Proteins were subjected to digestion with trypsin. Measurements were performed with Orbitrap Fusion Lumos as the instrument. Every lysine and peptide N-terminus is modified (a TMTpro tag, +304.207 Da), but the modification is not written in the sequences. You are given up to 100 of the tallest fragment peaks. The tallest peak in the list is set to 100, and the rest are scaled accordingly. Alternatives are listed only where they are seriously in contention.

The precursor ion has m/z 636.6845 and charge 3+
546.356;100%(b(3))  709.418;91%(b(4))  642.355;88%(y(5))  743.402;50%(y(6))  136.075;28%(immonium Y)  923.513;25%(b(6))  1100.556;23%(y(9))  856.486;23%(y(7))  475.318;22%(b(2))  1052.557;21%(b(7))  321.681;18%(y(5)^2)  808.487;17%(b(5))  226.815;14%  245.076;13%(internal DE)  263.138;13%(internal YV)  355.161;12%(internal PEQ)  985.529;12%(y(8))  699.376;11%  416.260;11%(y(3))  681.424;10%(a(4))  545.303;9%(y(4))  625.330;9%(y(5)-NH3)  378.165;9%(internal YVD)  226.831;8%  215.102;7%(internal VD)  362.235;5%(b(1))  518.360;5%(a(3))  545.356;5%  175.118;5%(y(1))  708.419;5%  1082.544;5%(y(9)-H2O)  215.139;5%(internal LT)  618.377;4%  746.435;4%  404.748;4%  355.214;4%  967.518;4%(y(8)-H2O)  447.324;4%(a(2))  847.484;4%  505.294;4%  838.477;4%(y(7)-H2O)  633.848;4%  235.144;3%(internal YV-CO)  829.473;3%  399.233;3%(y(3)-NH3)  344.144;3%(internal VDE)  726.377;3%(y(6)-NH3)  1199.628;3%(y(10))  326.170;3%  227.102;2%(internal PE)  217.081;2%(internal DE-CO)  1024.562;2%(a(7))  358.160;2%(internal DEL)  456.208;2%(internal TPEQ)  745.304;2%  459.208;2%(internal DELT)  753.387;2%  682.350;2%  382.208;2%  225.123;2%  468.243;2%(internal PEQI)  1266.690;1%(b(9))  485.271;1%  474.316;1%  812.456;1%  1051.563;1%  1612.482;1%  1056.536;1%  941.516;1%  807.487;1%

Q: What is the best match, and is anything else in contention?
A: GLAYVDELTPEQIR
Chance of being right: 0.99
Alternatives: -